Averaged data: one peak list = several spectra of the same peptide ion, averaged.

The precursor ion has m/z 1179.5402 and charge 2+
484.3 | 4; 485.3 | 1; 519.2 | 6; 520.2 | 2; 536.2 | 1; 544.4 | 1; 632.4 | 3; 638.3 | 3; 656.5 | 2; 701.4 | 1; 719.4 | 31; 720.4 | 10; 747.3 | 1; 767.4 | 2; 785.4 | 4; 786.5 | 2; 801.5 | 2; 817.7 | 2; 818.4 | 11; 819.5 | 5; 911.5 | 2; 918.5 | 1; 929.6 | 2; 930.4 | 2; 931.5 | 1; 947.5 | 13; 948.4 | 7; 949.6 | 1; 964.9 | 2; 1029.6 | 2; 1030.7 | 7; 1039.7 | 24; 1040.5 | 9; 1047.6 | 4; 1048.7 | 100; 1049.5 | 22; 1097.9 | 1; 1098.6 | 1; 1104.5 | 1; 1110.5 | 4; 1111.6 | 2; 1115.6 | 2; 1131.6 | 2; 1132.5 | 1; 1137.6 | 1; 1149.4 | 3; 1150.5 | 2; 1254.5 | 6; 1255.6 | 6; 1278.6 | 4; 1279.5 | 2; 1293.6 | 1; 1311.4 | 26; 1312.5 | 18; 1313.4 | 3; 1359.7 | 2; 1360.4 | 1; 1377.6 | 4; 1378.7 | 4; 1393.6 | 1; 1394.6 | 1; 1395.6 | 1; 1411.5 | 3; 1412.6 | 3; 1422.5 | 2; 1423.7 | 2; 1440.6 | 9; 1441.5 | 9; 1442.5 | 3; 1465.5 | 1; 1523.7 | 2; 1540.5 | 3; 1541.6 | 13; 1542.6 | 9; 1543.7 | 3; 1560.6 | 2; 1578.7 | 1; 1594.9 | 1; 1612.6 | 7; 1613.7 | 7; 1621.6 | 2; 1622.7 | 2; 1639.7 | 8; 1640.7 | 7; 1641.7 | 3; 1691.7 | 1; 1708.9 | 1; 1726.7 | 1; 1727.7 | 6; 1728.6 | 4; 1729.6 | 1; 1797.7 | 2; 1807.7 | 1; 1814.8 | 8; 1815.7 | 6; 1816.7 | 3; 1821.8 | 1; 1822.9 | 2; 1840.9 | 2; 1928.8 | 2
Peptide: YVPALSDATEGSGYEVSINDDR
Probability correct: 0.99
PTMs: none
Chemical formula: C100H152N26O40
Bonds covered: 14 of 21
Species: Escherichia coli
Peaks accounted for:
* 519.2 = y_4
* 632.4 = y_5
* 719.4 = y_6
* 818.4 = y_7
* 947.5 = y_8
* 1110.5 = y_9
* 1254.5 = y_11
* 1311.4 = y_12
* 1440.6 = y_13
* 1541.6 = y_14
* 1612.6 = y_15
* 1727.7 = y_16
* 1814.8 = y_17
* 1048.7 = y_20^2
* 1047.6 = b_10
* 1104.5 = b_11
* 1411.5 = b_14
* 1639.7 = b_16
* 1149.4 = y_10-18
* 1422.5 = y_13-18
* 1797.7 = y_17-17
* 1039.7 = y_20-18^2
* 520.2 = y_4 M+1
* 720.4 = y_6 M+1
* 819.5 = y_7 M+1
* 948.4 = y_8 M+1
* 1111.6 = y_9 M+1
* 1255.6 = y_11 M+1
* 1312.5 = y_12 M+1
* 1412.6 = b_14 M+1
* 1441.5 = y_13 M+1
* 1542.6 = y_14 M+1
* 1613.7 = y_15 M+1
* 1640.7 = b_16 M+1
* 1728.6 = y_16 M+1
* 1815.7 = y_17 M+1

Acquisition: Sampled organism(s): Escherichia coli. The spectra were recorded with CID fragmentation. Fragment m/z values are accurate only to about 0.5.